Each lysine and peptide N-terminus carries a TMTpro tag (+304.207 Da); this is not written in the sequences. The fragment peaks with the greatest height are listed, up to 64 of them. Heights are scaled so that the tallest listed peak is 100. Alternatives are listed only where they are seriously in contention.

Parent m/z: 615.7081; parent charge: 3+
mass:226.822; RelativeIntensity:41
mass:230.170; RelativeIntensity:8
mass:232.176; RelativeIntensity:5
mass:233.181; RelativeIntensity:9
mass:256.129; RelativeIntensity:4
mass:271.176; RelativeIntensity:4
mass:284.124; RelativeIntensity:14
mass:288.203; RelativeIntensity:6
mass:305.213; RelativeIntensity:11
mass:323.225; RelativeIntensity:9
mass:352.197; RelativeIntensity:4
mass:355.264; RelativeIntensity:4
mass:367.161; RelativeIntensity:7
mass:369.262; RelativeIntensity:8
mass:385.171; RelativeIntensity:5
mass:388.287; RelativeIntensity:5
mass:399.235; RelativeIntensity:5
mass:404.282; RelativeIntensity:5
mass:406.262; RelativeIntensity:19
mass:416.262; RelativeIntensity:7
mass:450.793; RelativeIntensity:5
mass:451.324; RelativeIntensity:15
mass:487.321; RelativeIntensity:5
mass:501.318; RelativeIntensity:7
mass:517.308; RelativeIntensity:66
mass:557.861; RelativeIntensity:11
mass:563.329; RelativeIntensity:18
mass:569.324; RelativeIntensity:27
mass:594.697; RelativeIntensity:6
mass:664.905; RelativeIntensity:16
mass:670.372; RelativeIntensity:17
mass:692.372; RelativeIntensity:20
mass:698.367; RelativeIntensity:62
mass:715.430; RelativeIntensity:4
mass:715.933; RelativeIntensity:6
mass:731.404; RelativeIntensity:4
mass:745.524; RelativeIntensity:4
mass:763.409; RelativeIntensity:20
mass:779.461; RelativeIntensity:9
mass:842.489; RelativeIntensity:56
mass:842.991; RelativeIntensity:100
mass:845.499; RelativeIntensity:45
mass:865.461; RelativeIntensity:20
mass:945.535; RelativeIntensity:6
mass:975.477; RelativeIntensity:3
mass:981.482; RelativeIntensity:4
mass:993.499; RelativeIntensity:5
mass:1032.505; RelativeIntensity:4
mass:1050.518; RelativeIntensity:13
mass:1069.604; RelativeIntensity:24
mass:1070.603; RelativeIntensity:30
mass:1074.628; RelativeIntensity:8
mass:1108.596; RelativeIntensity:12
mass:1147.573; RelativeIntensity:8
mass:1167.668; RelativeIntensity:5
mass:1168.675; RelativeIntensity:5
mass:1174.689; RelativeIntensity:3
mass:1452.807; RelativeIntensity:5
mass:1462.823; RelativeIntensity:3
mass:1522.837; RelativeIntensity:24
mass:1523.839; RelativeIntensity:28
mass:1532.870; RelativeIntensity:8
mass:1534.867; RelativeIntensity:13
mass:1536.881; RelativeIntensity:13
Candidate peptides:
  KYTLVDTAGLR - near certain
Molecular formula: C71[13C]14H143N17[15N]4O23
Mass error: +0.4 ppm
Bonds covered: 7 of 10
Protein's organism: Bdellovibrio bacteriovorus
Peaks accounted for:
288.203	y2+
416.262	y4+
517.308	y5+
731.404	y7+
945.535	y9+
1108.596	y10+
369.262	b1++
450.793	b2++
501.318	b3++
557.861	b4++
664.905	b6++
715.430	b7++
779.461	b9++
271.176	y2-NH3+
399.235	y4-NH3+
305.213	cleaved tag
715.933	b7++ isotope
Further peaks fit a co-eluting peptide: TYEPGETAEFQLR [z=3] - y4+ 563.329, b2+ 569.324, y5+ 692.372, b3+ 698.367, y6+ 763.409, b6+ 981.482, y8+ 993.499, y9+ 1050.518, y10+ 1147.573

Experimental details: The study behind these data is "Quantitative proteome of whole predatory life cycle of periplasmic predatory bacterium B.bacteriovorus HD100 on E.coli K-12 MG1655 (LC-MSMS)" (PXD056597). Sample: Bdellovibrio bacteriovorus HD100. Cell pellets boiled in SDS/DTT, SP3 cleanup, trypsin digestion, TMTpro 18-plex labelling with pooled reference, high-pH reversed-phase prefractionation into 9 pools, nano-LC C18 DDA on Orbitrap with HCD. Sample details: strain: HD100 and K-12 MG1655; material: cell pellet; genotype: wild type; medium: Ca/HEPES buffer. The peptides come from proteins digested with trypsin. Instrument = Orbitrap Fusion Lumos.